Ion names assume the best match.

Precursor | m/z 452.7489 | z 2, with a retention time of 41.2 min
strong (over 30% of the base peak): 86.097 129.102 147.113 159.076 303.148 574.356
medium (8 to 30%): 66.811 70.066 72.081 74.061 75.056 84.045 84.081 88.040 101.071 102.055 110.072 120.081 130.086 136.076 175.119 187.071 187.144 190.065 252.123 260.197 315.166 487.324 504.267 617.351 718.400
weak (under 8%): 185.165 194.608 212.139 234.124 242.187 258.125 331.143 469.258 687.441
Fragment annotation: imm V at 72.081, imm K-NH3 at 84.081, imm L/I at 86.097, y1-H2O at 129.102, y1-NH3 at 130.086, y1 at 147.113, a1 at 190.065, y2-H2O at 242.187, y2 at 260.197, a2 at 303.148, int. SGAV at 315.166, b2 at 331.143, y5 at 487.324, y6 at 574.356, y7 at 687.441
Sequence: [+57.0215]-C[+57.0215]LSGAVLK
Match confidence: very likely
Could also be: -
PTMs: carbamidomethylation on the N-terminus and carbamidomethylation on C1
Calculated mass: 903.4848 Da
Matched intensity: 54%
Cleavages seen: 5 of 7
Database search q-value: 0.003
Taxon: Giardia intestinalis
Measured neutral mass: 903.483 Da
Residues the ladder does not order: G4-V6

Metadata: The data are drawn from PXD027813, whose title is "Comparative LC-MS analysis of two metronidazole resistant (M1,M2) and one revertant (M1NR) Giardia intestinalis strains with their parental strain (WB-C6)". The biological source of the sample is Giardia lamblia ATCC 50803. Sample details: material: trophozoite cells; medium: TYI-S-33; strain: WB-C6; genotype: parental, metronidazole sensitive. Peptides were generated by digestion with trypsin. The instrument in this experiment was Q Exactive Plus; ions were fragmented by HCD.